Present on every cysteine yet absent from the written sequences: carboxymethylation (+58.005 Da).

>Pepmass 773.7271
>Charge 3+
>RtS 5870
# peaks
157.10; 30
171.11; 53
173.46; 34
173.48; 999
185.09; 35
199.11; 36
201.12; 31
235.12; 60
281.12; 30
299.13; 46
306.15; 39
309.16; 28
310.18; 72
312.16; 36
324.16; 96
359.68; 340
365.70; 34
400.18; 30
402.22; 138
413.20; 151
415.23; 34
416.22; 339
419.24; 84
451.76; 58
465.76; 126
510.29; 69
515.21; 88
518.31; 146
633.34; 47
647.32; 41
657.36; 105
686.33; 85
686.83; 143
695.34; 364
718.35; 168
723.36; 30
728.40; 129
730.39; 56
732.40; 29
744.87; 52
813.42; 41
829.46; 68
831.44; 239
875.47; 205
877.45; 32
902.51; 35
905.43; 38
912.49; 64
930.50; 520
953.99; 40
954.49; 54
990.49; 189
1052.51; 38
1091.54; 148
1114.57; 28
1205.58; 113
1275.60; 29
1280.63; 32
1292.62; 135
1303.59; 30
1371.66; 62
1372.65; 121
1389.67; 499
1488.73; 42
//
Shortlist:
1) TPVDPHAIVPSNTDFAFSLYK - 99%
Error: +0.5 ppm
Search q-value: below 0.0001
Observed mass: 2318.159 Da
Residues the ladder does not order: T1-P2, V3-D4, P5-H6, S18-L19, Y20-K21
Ion assignments: [(310.18, "y2"), (510.29, "y4"), (657.36, "y5"), (728.40, "y6"), (875.47, "y7"), (990.49, "y8"), (1091.54, "y9"), (1205.58, "y10"), (1292.62, "y11"), (1389.67, "y12"), (695.34, "y12²⁺"), (1488.73, "y13"), (744.87, "y13²⁺"), (953.99, "y17²⁺"), (199.11, "b2"), (413.20, "b4"), (647.32, "b6"), (324.16, "b6²⁺"), (718.35, "b7"), (359.68, "b7²⁺"), (831.44, "b8"), (416.22, "b8²⁺"), (930.50, "b9"), (465.76, "b9²⁺"), (1371.66, "y12-H2O"), (1372.65, "y12-NH3"), (686.33, "y12-H2O²⁺"), (686.83, "y12-NH3²⁺"), (1052.51, "y19-NH3²⁺"), (813.42, "b8-H2O"), (912.49, "b9-H2O"), (171.11, "a2"), (902.51, "a9"), (157.10, "PS-CO internal"), (185.09, "PS internal"), (201.12, "SL internal"), (235.12, "PH internal"), (281.12, "PSN-H2O internal"), (299.13, "PSN internal"), (306.15, "PHA internal"), (312.16, "PVD internal"), (400.18, "PSNT internal"), (419.24, "PHAI internal"), (515.21, "PSNTD internal"), (518.31, "PHAIV internal"), (954.49, "y17²⁺ isotope")]

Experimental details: Sample origin: Sus scrofa. Experimental condition: material: vocal fold; treatment: native (not decellularized). Digested with trypsin. Measurements were performed with Orbitrap Fusion as the instrument.